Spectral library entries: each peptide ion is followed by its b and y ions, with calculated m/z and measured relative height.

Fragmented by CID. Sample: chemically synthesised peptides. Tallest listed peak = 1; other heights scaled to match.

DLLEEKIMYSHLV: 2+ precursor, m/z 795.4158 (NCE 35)
229.118 [0.030] b2
342.202 [0.060] b3
368.229 [0.070] y3
455.261 [0.110] y4
471.245 [0.060] b4
486.757 [0.020] b8++
560.297 [0.020] y9++
600.288 [0.130] b5
618.325 [0.200] y5
624.818 [0.040] y10++
680.334 [0.810] b11++
681.360 [0.240] y11++
728.383 [0.130] b6
736.876 [1.000] b12++
737.902 [0.290] y12++
749.365 [0.210] y6
841.467 [0.190] b7
862.449 [0.160] y7
972.507 [0.250] b8
990.544 [0.160] y8
1119.587 [0.160] y9
1135.570 [0.190] b9
1222.602 [0.210] b10
1248.629 [0.110] y10
1359.661 [0.060] b11
1361.713 [0.030] y11

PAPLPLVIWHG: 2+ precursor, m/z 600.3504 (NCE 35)
213.098 [0.020] y2
266.150 [0.030] b3
379.234 [0.140] b4
399.178 [0.060] y3
411.237 [0.200] y7++
467.779 [0.010] y8++
512.262 [0.120] y4
516.305 [1.000] y9++
551.824 [0.100] y10++
562.834 [0.130] b10++
589.371 [0.010] b6
611.330 [0.030] y5
688.439 [0.110] b7
724.414 [0.010] y6
801.523 [0.060] b8
821.467 [0.740] y7
934.551 [0.020] y8
987.603 [0.020] b9
1031.604 [0.540] y9
1102.641 [0.010] y10

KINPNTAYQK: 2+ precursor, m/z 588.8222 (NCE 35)
242.186 [0.080] b2
275.171 [0.070] y2
334.690 [0.010] b6++
356.229 [0.120] b3
411.211 [0.080] y7++
438.235 [0.130] y3
451.740 [0.060] b8++
468.233 [0.070] y8++
509.272 [0.080] y4
515.769 [0.030] b9++
524.775 [0.030] y9++
567.325 [0.040] b5
610.320 [0.060] y5
668.373 [0.040] b6
724.362 [0.050] y6
739.410 [0.250] b7
821.415 [0.980] y7
902.473 [0.240] b8
935.458 [1.000] y8
1030.532 [0.280] b9
1048.542 [0.560] y9

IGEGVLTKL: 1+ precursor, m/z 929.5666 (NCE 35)
300.155 [0.030] b3
357.177 [0.030] b4
361.245 [0.100] y3
456.245 [0.270] b5
474.329 [0.290] y4
569.329 [0.290] b6
573.397 [0.040] y5
630.419 [0.300] y6
670.377 [0.240] b7
759.461 [0.100] y7
798.472 [1.000] b8
816.483 [0.310] y8

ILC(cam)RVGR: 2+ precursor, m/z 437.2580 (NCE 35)
175.119 [0.366] y1
227.175 [0.342] b2
232.140 [0.244] y2
244.159 [0.098] y4++
272.157 [0.098] b4++
321.691 [0.098] b5++
324.174 [0.512] y5++
331.209 [0.585] y3
350.202 [0.049] b6++
380.716 [1.000] y6++
387.206 [0.122] b3
487.310 [0.122] y4
543.307 [0.390] b4
642.376 [0.146] b5
647.341 [0.537] y5
699.397 [0.659] b6
760.425 [0.122] y6

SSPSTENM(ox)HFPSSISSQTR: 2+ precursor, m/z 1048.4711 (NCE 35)
404.225 [0.010] y3
491.257 [0.020] y4
578.289 [0.090] y5
691.373 [0.040] y6
754.352 [0.030] y13++
778.405 [0.050] y7
818.873 [0.020] y14++
865.437 [0.040] y8
869.397 [0.040] y15++
912.913 [0.010] y16++
961.439 [0.310] y17++
962.490 [1.000] y9
987.384 [0.090] b9
1004.955 [0.020] y18++
1109.559 [0.270] y10
1134.452 [0.330] b10
1246.617 [0.120] y11
1318.537 [0.010] b12
1393.653 [0.020] y12
1507.696 [0.040] y13
1518.653 [0.030] b14
1636.738 [0.010] y14

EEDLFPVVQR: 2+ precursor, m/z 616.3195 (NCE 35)
259.092 [0.020] b2
303.178 [0.050] y2
374.119 [0.030] b3
402.246 [0.050] y3
487.203 [0.070] b4
501.314 [0.020] y4
598.367 [1.000] y5
634.272 [0.180] b5
731.325 [0.020] b6
745.436 [0.280] y6
830.393 [0.020] b7
858.520 [0.040] y7
929.461 [0.020] b8
973.547 [0.050] y8
1057.520 [0.010] b9

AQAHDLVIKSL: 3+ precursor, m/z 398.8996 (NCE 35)
200.103 [0.150] b2
219.134 [0.030] y2
230.660 [0.060] y4++
262.117 [0.040] b5++
280.194 [0.070] y5++
318.659 [0.100] b6++
336.736 [0.050] y6++
347.229 [0.090] y3
368.193 [0.170] b7++
408.199 [0.020] b4
424.735 [0.020] b8++
460.313 [0.590] y4
462.779 [0.070] y8++
488.782 [0.020] b9++
498.298 [1.000] y9++
523.226 [0.040] b5
532.298 [0.030] b10++
559.381 [0.210] y5
562.327 [0.170] y10++
636.310 [0.110] b6
672.465 [0.030] y6
735.378 [0.030] b7
787.492 [0.020] y7
848.462 [0.020] b8

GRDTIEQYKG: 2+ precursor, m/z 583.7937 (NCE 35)
204.134 [0.080] y2
214.130 [0.010] b2
329.157 [0.050] b3
336.669 [0.010] b6++
367.198 [0.090] y3
369.195 [0.010] y6++
400.698 [0.020] b7++
419.719 [0.020] y7++
430.204 [0.030] b4
477.232 [0.070] y8++
482.230 [0.050] b8++
495.256 [0.090] y4
543.289 [0.170] b5
546.278 [0.090] b9++
555.283 [0.050] y9++
624.299 [0.060] y5
672.331 [0.330] b6
737.383 [0.030] y6
800.390 [0.560] b7
838.430 [0.050] y7
953.457 [0.050] y8
963.453 [1.000] b8

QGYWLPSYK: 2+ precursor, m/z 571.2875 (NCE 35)
304.176 [0.010] y5++
310.176 [0.010] y2
349.151 [0.090] b3
397.208 [0.040] y3
478.747 [0.070] y7++
494.261 [1.000] y4
507.258 [0.030] y8++
535.230 [0.030] b4
607.345 [0.400] y5
648.314 [0.060] b5
793.424 [0.210] y6
956.488 [0.060] y7
995.462 [0.010] b8
1013.509 [0.020] y8

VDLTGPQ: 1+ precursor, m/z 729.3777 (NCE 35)
244.129 [1.000] y2
301.151 [0.800] y3
402.198 [0.610] y4
429.234 [0.090] b4
486.256 [0.140] b5
515.282 [0.470] y5
583.309 [0.130] b6
630.309 [0.060] y6

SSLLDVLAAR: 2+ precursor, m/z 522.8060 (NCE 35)
175.071 [0.100] b2
246.156 [0.260] y2
288.155 [0.200] b3
317.193 [0.610] y3
401.239 [0.340] b4
430.277 [0.510] y4
435.774 [0.310] y8++
479.290 [0.020] y9++
516.266 [0.020] b5
529.346 [0.240] y5
615.335 [0.280] b6
644.373 [1.000] y6
728.419 [0.410] b7
757.457 [0.570] y7
799.456 [0.250] b8
870.493 [0.270] b9

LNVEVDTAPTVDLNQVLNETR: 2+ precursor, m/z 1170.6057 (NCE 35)
405.209 [0.010] y3
456.245 [0.010] b4
519.252 [0.030] y4
555.314 [0.030] b5
632.336 [0.070] y5
670.341 [0.030] b6
701.370 [0.020] y12++
731.405 [0.040] y6
749.897 [0.020] y13++
771.388 [0.050] b7
842.425 [0.190] b8
859.463 [0.030] y7
942.987 [0.020] y17++
973.506 [0.060] y8
1007.508 [0.020] y18++
1040.526 [0.020] b10
1086.590 [0.070] y9
1114.064 [0.040] y20++
1139.594 [0.150] b11
1201.617 [0.210] y10
1300.686 [0.030] y11
1367.705 [0.020] b13
1401.733 [0.020] y12
1481.748 [0.070] b14
1498.786 [1.000] y13
1569.823 [0.150] y14
1609.807 [0.020] b15
1670.871 [0.070] y15
1708.875 [0.030] b16
1785.898 [0.080] y16
1821.959 [0.020] b17
1884.966 [0.020] y17
1936.002 [0.020] b18

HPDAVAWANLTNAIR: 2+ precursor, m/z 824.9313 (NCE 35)
235.119 [0.087] b2
288.203 [0.087] y2
359.240 [0.087] y3
473.283 [0.087] y4
520.251 [0.087] b5
574.331 [0.087] y5
591.289 [0.087] b6
687.415 [0.043] y6
756.402 [0.609] y14++
777.368 [0.130] b7
801.458 [0.261] y7
848.405 [0.087] b8
872.495 [0.348] y8
1058.574 [0.435] y9
1129.611 [0.391] y10
1228.680 [0.130] y11
1290.623 [0.261] b12
1299.717 [0.522] y12
1414.744 [1.000] y13
1474.744 [0.087] b14
1511.797 [0.087] y14